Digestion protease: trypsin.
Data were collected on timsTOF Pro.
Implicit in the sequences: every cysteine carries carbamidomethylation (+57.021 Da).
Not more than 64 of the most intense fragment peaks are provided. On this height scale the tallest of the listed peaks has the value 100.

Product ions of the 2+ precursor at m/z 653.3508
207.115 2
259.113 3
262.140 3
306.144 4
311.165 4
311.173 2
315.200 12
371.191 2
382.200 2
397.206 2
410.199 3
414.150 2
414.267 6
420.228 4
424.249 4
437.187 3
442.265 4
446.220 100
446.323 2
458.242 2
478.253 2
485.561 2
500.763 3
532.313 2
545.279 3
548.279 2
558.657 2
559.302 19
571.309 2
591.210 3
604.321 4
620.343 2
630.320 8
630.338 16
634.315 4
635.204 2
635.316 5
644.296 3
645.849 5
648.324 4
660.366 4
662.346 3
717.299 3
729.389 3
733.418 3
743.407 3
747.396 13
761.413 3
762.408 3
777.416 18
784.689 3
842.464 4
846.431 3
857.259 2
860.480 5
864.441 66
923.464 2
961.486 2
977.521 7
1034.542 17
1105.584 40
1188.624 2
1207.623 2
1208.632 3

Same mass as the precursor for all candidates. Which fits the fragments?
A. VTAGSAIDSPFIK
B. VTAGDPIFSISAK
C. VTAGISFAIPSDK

Answer: C, VTAGISFAIPSDK.

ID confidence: near certain, 99%
Annotation:
y2: 262.140
y4: 446.220
y5: 559.302
y6: 630.338
y7: 777.416
y8: 864.441
y9: 977.521
y10: 1034.542
y11: 1105.584
b5: 442.265
b8: 747.396
b9: 860.480
y8-H2O: 846.431
y12-H2O: 1188.624
b4-H2O: 311.173
b5-H2O: 424.249
b8-H2O: 729.389
b9-H2O: 842.464
a5: 414.267
internal-SFA: 306.144